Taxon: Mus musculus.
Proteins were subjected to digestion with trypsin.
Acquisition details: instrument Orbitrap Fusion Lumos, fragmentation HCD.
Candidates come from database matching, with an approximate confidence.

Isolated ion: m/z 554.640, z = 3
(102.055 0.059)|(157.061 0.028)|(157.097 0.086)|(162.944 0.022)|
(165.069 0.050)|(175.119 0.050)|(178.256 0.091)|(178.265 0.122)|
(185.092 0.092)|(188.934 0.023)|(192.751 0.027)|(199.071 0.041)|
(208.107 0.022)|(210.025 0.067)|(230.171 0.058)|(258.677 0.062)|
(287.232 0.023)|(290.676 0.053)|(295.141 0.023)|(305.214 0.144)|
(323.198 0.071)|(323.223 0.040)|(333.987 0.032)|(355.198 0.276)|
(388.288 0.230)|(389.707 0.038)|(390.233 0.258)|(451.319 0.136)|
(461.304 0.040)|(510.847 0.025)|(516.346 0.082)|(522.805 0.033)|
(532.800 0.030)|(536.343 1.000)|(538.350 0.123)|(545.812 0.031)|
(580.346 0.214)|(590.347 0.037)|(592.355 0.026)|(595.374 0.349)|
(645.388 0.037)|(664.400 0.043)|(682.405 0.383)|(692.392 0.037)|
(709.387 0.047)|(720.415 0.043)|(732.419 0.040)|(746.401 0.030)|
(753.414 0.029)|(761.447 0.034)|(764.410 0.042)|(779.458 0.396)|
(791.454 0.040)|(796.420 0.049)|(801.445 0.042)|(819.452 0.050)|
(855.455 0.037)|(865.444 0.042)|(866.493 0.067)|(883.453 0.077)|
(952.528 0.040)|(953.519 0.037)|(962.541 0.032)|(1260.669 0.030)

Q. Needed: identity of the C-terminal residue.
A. Lysine, K.

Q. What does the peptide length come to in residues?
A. 10 residues.

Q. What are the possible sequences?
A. M[Oxidation]K[TMTpro]ESSPSGSK[TMTpro] 0.99

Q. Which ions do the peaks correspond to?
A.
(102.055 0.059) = imm E|(157.061 0.028) = none|(157.097 0.086) = int SP-CO|(162.944 0.022) = none|
(165.069 0.050) = none|(175.119 0.050) = none|(178.256 0.091) = none|(178.265 0.122) = none|
(185.092 0.092) = int SP|(188.934 0.023) = none|(192.751 0.027) = none|(199.071 0.041) = none|
(208.107 0.022) = none|(210.025 0.067) = none|(230.171 0.058) = none|(258.677 0.062) = none|
(287.232 0.023) = none|(290.676 0.053) = b2^2|(295.141 0.023) = none|(305.214 0.144) = tag ion|
(323.198 0.071) = none|(323.223 0.040) = none|(333.987 0.032) = none|(355.198 0.276) = b3^2|
(388.288 0.230) = none|(389.707 0.038) = b4-H2O^2|(390.233 0.258) = y5^2|(451.319 0.136) = y1|
(461.304 0.040) = none|(510.847 0.025) = none|(516.346 0.082) = b2-CH4SO|(522.805 0.033) = none|
(532.800 0.030) = none|(536.343 1.000) = none|(538.350 0.123) = y2|(545.812 0.031) = none|
(580.346 0.214) = b2|(590.347 0.037) = none|(592.355 0.026) = none|(595.374 0.349) = y3|
(645.388 0.037) = b3-CH4SO|(664.400 0.043) = y4-H2O|(682.405 0.383) = y4|(692.392 0.037) = none|
(709.387 0.047) = b3|(720.415 0.043) = none|(732.419 0.040) = b4-CH4SO|(746.401 0.030) = none|
(753.414 0.029) = none|(761.447 0.034) = y5-H2O|(764.410 0.042) = none|(779.458 0.396) = y5|
(791.454 0.040) = none|(796.420 0.049) = b4|(801.445 0.042) = none|(819.452 0.050) = b5-CH4SO|
(855.455 0.037) = a5|(865.444 0.042) = b5-H2O|(866.493 0.067) = y6|(883.453 0.077) = b5|
(952.528 0.040) = none|(953.519 0.037) = y7|(962.541 0.032) = none|(1260.669 0.030) = none

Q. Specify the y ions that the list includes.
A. y1, y2, y3, y4, y5, y6 and y7.

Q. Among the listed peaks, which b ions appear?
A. b2, b3, b4 and b5.